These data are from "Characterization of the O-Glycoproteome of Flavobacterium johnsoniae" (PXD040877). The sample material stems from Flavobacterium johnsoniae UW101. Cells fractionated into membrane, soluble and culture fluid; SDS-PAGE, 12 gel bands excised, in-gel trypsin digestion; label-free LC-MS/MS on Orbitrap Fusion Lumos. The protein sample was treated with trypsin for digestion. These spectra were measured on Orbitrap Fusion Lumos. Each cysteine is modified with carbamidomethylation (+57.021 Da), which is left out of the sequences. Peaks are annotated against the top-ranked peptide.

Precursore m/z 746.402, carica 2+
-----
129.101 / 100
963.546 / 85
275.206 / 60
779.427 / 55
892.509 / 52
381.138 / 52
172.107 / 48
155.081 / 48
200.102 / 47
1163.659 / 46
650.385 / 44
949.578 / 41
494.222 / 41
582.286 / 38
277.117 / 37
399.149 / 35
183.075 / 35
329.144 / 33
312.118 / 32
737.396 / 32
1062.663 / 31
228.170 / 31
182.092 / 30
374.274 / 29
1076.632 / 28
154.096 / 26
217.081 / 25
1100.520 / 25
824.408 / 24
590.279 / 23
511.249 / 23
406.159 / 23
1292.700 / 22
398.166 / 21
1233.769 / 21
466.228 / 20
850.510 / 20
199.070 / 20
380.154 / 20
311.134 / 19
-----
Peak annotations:
129.101: y1-H2O
172.107: a2
182.092: b2-H2O
183.075: b2-NH3
199.070: ES-H2O internal
200.102: b2
217.081: ES internal
228.170: VK internal
275.206: y2
277.117: EF internal
311.134: b3-H2O
312.118: b3-NH3
329.144: b3
374.274: y3
398.166: b4-H2O
399.149: b4-NH3
406.159: EFE internal
511.249: b5-H2O
582.286: b6-H2O
650.385: y5
737.396: parent-H2O^2
779.427: y6
824.408: b8-H2O
892.509: y7
963.546: y8
1076.632: y9
1100.520: b10-H2O
1163.659: y10
1292.700: y11
Proposed sequence: QAESLAIEFEVKK
Assignment confidence: firm, 99%
Mods: none | Chemical formula: C67H110N16O22 | Explained intensity: 76% | Backbone bonds with an ion: 9 of 12 | Source protein: Knr4/Smi1-like domain-containing protein (Fjoh_4614, A5FAZ7) | Residues: 61-73 | Measured neutral mass: 1490.789 Da